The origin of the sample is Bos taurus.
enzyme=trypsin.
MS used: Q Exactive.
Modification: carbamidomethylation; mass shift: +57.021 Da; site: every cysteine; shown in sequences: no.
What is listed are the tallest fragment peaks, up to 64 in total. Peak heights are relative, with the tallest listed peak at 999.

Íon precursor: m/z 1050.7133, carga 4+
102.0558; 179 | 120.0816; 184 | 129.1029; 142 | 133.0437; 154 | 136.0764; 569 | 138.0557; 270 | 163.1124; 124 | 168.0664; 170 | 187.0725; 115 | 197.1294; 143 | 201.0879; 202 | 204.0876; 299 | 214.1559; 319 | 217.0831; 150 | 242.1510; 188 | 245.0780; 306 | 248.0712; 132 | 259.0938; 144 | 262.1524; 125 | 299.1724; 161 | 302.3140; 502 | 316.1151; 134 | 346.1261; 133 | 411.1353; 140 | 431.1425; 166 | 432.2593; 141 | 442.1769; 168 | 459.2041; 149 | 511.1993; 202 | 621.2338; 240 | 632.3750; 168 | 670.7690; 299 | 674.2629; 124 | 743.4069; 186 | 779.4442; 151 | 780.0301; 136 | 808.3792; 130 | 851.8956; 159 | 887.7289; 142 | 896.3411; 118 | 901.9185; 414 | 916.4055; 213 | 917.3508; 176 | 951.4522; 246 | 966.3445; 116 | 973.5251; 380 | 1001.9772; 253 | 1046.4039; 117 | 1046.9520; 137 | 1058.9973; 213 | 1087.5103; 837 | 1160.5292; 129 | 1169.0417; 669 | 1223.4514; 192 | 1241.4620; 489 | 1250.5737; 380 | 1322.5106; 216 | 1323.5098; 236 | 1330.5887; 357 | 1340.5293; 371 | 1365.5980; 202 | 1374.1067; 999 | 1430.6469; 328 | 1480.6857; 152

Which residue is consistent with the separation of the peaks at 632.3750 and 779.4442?
Spacing 147.0692 -> phenylalanine (F), residue mass 147.0684.

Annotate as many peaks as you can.
262.1524 is y(2) +SR, 432.2593 is y(4) +AV, 632.3750 is y(6) +SI, 779.4442 is y(7) +F, 973.5251 is y(9) +GH, 901.9185 is y(16)(2+), 951.4522 is y(17)(2+) +V, 1001.9772 is y(18)(2+) +T, 1058.9973 is y(19)(2+) +N, 1087.5103 is y(20)(2+) +G, 1169.0417 is y(21)(2+) +Y, 1250.5737 is y(22)(2+) +Y, 1330.5887 is y(23)(2+) +C, 1374.1067 is y(24)(2+) +S, 916.4055 is y(24)(3+), 1430.6469 is y(25)(2+) +I, 242.1510 is b(2) +QL, 299.1724 is b(3) +G, 459.2041 is b(4) +C, 896.3411 is b(7) +CYN, 1241.4620 is b(10) +SEE, 1340.5293 is b(11) +V, 1160.5292 is y(21)-NH3(2+), 1365.5980 is y(24)-NH3(2+), 442.1769 is b(4)-NH3, 966.3445 is b(8)-NH3, 1223.4514 is b(10)-H2O, 1322.5106 is b(11)-H2O, 1323.5098 is b(11)-NH3, 214.1559 is a(2), 217.0831 is internal SE, 248.0712 is internal SC, 259.0938 is internal EE, 346.1261 is internal SEE, 411.1353 is internal SCY, 102.0558 is Imm-E, 120.0816 is Imm-F, 133.0437 is Imm-C(cam), 136.0764 is Imm-Y

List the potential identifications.
QLGCCYNSEEVISCYYGNTVTSHCTQDGHFSIAVSR (prob. 0.99)

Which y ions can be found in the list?
y2, y4, y6, y7, y9, y16, y17, y18, y19, y20, y21, y22, y23, y24 and y25.

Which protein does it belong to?
Zona pellucida sperm-binding protein 4 (ZP4, Q9BH11), residues 166 to 201.

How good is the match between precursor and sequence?
m/z (calc) = 1050.7042; error = +8.6 ppm.